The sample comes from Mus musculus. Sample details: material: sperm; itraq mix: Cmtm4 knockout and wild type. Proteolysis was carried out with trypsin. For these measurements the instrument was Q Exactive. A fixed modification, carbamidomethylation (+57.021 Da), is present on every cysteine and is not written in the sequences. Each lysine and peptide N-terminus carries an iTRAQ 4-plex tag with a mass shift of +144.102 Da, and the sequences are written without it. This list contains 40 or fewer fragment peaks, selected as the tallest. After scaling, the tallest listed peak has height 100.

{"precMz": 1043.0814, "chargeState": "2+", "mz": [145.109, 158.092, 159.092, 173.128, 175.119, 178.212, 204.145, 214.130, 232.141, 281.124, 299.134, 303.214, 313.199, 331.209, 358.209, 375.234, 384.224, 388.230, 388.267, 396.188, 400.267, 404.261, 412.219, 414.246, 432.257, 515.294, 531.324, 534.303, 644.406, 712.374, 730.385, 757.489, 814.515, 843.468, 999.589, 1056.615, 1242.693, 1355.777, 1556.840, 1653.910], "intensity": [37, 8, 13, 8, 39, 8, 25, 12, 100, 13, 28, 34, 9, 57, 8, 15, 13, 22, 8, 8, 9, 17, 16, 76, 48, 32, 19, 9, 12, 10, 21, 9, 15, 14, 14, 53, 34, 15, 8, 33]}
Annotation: 175.119 is y1 +R | 375.234 is y3 +SI | 531.324 is y5 +GV | 644.406 is y6 +L | 757.489 is y7 +L | 814.515 is y8 +G | 999.589 is y10 +GQ | 1056.615 is y11 +G | 1242.693 is y12 +W | 1355.777 is y13 +L | 1556.840 is y15 +SN | 1653.910 is y16 +P | 232.141 is b1 +S | 331.209 is b2 +V | 432.257 is b3 +T | 730.385 is b6 +PSN | 843.468 is b7 +L | 158.092 is y1-NH3 | 358.209 is y3-NH3 | 313.199 is b2-H2O | 414.246 is b3-H2O | 712.374 is b6-H2O | 204.145 is a1 | 303.214 is a2 | 404.261 is a3 | 281.124 is int. PSN-H2O | 299.134 is int. PSN | 412.219 is int. PSNL | 159.092 is imm W | 145.109 is intact tag
Sequence: SVTPSNLWGGQGLLGVSIR
ID confidence: 0.99
Modified residues: only the fixed ones | Molecular formula: C90[13C]3H153N26[15N]O27 | Theoretical neutral mass: 2084.1500 Da | Intensity explained: 86% | Bonds covered: 14 of 18 | Source protein: Golgi reassembly-stacking protein 2 (Gorasp2, Q99JX3) | Termini: one end was not made by the enzyme